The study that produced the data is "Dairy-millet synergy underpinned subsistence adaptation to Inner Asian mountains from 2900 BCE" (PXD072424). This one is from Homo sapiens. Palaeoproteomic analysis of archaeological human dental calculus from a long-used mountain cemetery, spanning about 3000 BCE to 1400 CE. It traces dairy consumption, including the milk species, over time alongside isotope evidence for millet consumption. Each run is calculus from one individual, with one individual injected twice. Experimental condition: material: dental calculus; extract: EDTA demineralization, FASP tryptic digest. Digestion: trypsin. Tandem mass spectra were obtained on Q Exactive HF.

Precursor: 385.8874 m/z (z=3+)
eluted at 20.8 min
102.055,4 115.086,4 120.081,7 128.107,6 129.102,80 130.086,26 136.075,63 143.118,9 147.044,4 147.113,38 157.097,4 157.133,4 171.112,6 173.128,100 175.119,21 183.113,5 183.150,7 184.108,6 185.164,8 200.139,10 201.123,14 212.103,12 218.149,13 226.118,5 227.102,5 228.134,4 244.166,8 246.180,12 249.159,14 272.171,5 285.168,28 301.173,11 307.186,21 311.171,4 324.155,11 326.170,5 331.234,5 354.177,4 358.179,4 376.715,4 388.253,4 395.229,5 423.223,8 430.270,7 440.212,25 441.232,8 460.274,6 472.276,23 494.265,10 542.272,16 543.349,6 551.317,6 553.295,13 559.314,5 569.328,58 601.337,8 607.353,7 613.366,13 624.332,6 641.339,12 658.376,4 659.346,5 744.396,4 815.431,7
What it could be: none found